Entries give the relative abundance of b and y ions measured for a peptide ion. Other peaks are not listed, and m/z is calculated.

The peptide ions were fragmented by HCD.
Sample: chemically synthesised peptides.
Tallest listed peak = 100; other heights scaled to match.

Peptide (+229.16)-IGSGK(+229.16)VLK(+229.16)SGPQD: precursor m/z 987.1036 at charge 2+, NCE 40
343.254 [68.99] "b1"
359.156 [18.99] "y3"
400.276 [36.01] "b2"
487.308 [27.00] "b3"
500.831 [9.00] "b6^2+"
544.329 [21.00] "b4"
557.373 [21.00] "b7^2+"
736.002 [96.00] "b8^2+"
779.518 [40.99] "b9^2+"
808.029 [52.00] "b10^2+"
815.980 [20.00] "y12^2+"
856.556 [13.00] "b11^2+"
860.468 [54.98] "y6"
901.587 [100.00] "b5"
920.585 [24.00] "b12^2+"
973.552 [28.00] "y7"
1000.656 [68.99] "b6"
1072.620 [18.01] "y8"
1113.740 [47.00] "b7"
1630.953 [18.01] "y12"

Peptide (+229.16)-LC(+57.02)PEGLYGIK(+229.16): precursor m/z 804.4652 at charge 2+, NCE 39
343.254 [99.02] "b1"
376.276 [96.00] "y1"
489.360 [21.00] "y2"
503.285 [100.00] "b2"
546.381 [72.02] "y3"
553.326 [4.00] "y8^2+"
600.338 [2.00] "b3"
633.342 [2.00] "y9^2+"
709.445 [54.98] "y4"
729.380 [29.00] "b4"
786.402 [30.00] "b5"
822.529 [12.00] "y5"
879.550 [36.01] "y6"
899.486 [32.01] "b6"
1008.593 [6.00] "y7"
1062.549 [16.00] "b7"
1105.646 [60.01] "y8"
1119.571 [22.00] "b8"
1232.655 [13.00] "b9"
1265.676 [26.00] "y9"

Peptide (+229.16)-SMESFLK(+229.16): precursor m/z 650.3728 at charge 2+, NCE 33
317.202 [64.01] "b1"
376.276 [100.00] "y1"
448.243 [37.99] "b2"
489.360 [48.00] "y2"
577.285 [83.01] "b3"
636.428 [27.00] "y3"
664.317 [45.00] "b4"
723.460 [75.00] "y4"
811.386 [62.01] "b5"
852.503 [34.01] "y5"
924.470 [58.01] "b6"
983.543 [34.01] "y6"

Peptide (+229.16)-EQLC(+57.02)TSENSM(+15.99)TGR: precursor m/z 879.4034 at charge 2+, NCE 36
175.119 [25.00] "y1"
232.140 [30.00] "y2"
333.188 [20.00] "y3"
341.153 [39.99] "y6^2+"
359.213 [89.01] "b1"
487.271 [100.00] "b2"
567.255 [5.00] "y5"
600.355 [64.01] "b3"
681.298 [12.00] "y6"
760.386 [62.99] "b4"
810.341 [3.00] "y7"
861.434 [56.01] "b5"
897.373 [5.00] "y8"
948.466 [39.99] "b6"
998.421 [9.00] "y9"
1077.508 [83.01] "b7"
1158.451 [20.00] "y10"
1191.551 [48.00] "b8"
1271.536 [13.00] "y11"
1278.583 [34.01] "b9"
1399.594 [10.00] "y12"
1425.619 [3.00] "b10"
1583.688 [5.00] "b12"